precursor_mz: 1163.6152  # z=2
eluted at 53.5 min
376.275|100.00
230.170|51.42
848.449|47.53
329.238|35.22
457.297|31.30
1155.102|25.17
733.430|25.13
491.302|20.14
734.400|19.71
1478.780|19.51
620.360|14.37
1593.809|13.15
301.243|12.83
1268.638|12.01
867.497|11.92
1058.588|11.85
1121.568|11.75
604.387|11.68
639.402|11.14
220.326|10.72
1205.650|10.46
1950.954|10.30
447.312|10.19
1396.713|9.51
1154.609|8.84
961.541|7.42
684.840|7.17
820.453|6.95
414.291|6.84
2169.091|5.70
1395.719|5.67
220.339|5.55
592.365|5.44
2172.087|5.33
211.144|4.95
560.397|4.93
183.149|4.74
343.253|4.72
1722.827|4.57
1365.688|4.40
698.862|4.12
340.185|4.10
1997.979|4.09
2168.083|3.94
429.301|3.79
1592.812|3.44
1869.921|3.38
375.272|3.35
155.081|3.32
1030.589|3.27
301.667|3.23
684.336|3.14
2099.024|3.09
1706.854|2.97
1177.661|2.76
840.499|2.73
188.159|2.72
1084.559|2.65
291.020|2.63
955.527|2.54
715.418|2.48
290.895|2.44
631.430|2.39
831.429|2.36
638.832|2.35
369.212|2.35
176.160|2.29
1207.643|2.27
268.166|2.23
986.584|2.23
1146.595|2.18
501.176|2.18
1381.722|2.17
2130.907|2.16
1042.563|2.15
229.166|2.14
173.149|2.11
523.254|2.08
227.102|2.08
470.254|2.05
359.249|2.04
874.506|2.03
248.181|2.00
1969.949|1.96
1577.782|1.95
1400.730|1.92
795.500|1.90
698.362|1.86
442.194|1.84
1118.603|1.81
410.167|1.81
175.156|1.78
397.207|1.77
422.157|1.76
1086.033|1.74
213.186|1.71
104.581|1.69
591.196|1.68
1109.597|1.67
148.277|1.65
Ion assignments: int PL-CO at 183.149, int PL at 211.144, tag ion at 230.170, a1 at 301.243, b1 at 329.238, y1-NH3 at 359.249, y1 at 376.275, a2 at 429.301, b2 at 457.297, y2 at 491.302, a3 at 592.365, y3 at 604.387, b3 at 620.360, y4-H2O at 715.418, y4 at 733.430, b4 at 734.400, a5 at 820.453, b5-NH3 at 831.429, b5 at 848.449, y6 at 961.541, a7 at 1030.589, b7 at 1058.588, y7 at 1121.568, precursor-H2O^2 at 1154.609, precursor-NH3^2 at 1155.102, a8 at 1177.661, b8 at 1205.650, y8 at 1268.638, b9 at 1365.688, y9 at 1381.722, b10 at 1478.780, y11 at 1592.812, b11 at 1593.809, y12 at 1706.854, b12 at 1722.827, y13 at 1869.921, b14 at 1950.954, y14 at 1997.979
Candidate sequences:
- (+229.16)-VQYNNPLFC(+57.02)LDEIDK(+229.16) [confident, 99%]
Formula: C99[13C]8H166N22[15N]2O31S | Precursor mass error: +3.3 ppm | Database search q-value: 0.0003 | Species: Oceanidesulfovibrio marinus | Neutral mass: 2325.216 Da | Order taken from the database: none

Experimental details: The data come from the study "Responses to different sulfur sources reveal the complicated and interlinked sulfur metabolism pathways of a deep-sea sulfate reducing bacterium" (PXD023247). Origin (species): Oceanidesulfovibrio marinus. The sample: run type: fraction series; strain: CS1; material: cells. Cleavage enzyme: trypsin. Data were collected with HCD fragmentation on Q Exactive Plus.